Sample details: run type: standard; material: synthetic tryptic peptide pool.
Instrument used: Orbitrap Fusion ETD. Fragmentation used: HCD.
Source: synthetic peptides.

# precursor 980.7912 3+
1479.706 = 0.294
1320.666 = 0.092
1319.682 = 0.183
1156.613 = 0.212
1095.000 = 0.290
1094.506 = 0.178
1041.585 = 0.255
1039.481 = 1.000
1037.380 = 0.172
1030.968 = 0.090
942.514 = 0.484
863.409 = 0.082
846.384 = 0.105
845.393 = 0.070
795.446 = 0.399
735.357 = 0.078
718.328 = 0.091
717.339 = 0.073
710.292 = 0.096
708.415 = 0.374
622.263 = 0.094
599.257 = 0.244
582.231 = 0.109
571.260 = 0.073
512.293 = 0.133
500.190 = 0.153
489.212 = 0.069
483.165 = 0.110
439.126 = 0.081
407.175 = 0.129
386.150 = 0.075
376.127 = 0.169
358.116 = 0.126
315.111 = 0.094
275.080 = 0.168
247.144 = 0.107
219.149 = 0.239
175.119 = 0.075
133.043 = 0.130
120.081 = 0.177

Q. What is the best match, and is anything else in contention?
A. {"FVC[+57.0215]NTLQPGC[+57.0215]ANVC[+57.0215]YDVFSPVSHLR": "very high"}

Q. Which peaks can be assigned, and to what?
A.
1039.481  y18^2
942.514  y8
795.446  y7
708.415  y6
1479.706  y12
1095.000  y19-NH3^2
1041.585  y9
599.257  int. PGC[+57.0215]ANV
219.149  a2
1156.613  y10
1319.682  y11
1094.506  y19-H2O^2
120.081  immonium F
376.127  int. C[+57.0215]NT
275.080  int. C[+57.0215]N
500.190  int. PGC[+57.0215]AN
512.293  y4
133.043  immonium C(cam)
407.175  b3
358.116  int. C[+57.0215]NT-H2O
247.144  b2
846.384  b7-NH3
622.263  b5
315.111  int. PGC[+57.0215]
1320.666  y11+i
718.328  b6-NH3
1030.968  y18-NH3^2
863.409  b7
439.126  int. C[+57.0215]YD
735.357  b6
386.150  int. PGC[+57.0215]A
175.119  y1
717.339  b6-H2O
845.393  b7-H2O
489.212  int. C[+57.0215]NTL

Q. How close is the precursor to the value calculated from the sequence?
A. m/z calculated: 980.7912. Resulting error: 0.0 ppm.

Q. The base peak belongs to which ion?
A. m/z 1039.481 is assigned as y18^2, that is, the last 18 residues (PGCANVCYDVFSPVSHLR), charge 2+.

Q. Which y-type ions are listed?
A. y1, y4, y6, y7, y8, y9, y10, y11, y12 and y18.